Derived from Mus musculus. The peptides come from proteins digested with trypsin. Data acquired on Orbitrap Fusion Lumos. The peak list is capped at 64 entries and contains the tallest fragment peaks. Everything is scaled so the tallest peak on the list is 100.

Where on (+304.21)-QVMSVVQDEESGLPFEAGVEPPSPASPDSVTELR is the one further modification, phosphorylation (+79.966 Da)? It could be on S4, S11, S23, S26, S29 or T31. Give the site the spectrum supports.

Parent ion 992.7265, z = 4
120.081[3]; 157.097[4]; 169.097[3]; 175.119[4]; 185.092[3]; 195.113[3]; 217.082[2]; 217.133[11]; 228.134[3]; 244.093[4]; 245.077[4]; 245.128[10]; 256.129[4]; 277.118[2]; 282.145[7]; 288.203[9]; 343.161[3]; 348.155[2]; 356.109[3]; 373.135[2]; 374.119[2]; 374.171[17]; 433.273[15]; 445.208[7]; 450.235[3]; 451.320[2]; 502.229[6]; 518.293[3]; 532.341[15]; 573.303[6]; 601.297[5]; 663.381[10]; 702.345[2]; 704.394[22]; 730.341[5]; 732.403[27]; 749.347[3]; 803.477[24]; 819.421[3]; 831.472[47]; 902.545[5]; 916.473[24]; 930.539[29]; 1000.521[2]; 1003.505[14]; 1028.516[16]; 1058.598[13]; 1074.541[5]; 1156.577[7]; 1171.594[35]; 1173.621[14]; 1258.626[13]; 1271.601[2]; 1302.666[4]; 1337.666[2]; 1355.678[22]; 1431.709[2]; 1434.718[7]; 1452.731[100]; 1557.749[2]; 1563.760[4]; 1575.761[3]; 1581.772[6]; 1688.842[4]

The position is S4, as in (+304.21)-QVMS(+79.97)VVQDEESGLPFEAGVEPPSPASPDSVTELR. The assignment to S4 agrees with b6 at 1028.516, b7 at 1156.577 and b8 at 1271.601, while the assignment to S11 does not. Take b6 at 1028.516, y13 at 1355.678 and y14 at 1452.731: this evidence fits S4 and not S23. S4, not S26, is consistent with y11 at 1171.594, y13 at 1355.678 and y14 at 1452.731.

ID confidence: 99%
Labelled peaks: 120.081 is immonium F, 157.097 is internal GV, 169.097 is internal PA, 175.119 is y1, 185.092 is internal PS, 195.113 is internal PP, 217.082 is internal ES, 217.133 is internal PF-28, 228.134 is internal VQ, 244.093 is internal QD, 245.077 is internal DE, 245.128 is internal PF, 256.129 is internal SPA, 277.118 is internal FE, 282.145 is internal PPS, 288.203 is y2, 343.161 is internal VQD, 348.155 is internal FEA, 356.109 is internal DEE-18, 373.135 is internal QDE, 374.119 is internal DEE, 374.171 is internal PFE, 433.273 is b1, 445.208 is internal PFEA, 450.235 is internal PPSPA, 502.229 is internal PFEAG, 518.293 is y4, 532.341 is b2, 601.297 is internal PFEAGV, 663.381 is b3, 704.394 is y6, 732.403 is b4-98, 819.421 is y7, 831.472 is b5-98, 916.473 is y8, 930.539 is b6-98, 1000.521 is a6, 1003.505 is y9, 1028.516 is b6, 1058.598 is b7-98, 1074.541 is y10, 1156.577 is b7, 1171.594 is y11, 1173.621 is b8-98, 1258.626 is y12, 1271.601 is b8, 1302.666 is b9-98, 1337.666 is y13-18, 1355.678 is y13, 1431.709 is b10-98, 1434.718 is y14-18, 1452.731 is y14, 1563.760 is y15-18, 1575.761 is b12-98, 1581.772 is y15, 1688.842 is b13-98